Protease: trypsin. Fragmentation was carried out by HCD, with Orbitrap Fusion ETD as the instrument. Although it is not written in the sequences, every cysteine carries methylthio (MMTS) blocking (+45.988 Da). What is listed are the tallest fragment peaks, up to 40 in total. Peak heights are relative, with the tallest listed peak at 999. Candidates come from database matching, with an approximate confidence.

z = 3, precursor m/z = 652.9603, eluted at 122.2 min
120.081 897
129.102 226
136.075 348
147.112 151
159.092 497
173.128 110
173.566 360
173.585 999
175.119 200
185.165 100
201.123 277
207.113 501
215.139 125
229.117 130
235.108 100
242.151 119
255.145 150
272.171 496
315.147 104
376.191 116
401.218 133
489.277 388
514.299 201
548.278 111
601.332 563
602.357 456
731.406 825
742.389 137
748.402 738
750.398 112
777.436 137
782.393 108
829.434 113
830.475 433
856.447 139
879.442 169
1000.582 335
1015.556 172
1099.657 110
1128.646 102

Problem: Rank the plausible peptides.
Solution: DLWQTCGDLMFSLEPR
Conf.: firm
Other contenders: -

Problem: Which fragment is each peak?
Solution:
m/z 120.081: Imm-F
m/z 748.402: y6
m/z 601.332: y5
m/z 159.092: Imm-W
m/z 272.171: y2
m/z 201.123: a2
m/z 514.299: y4
m/z 175.119: y1
m/z 879.442: y7
m/z 255.145: y2-17
m/z 401.218: y3
m/z 229.117: b2

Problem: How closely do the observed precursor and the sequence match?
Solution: The deviation from the calculated m/z of 652.9599 is +0.6 ppm.

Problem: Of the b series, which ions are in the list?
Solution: b2.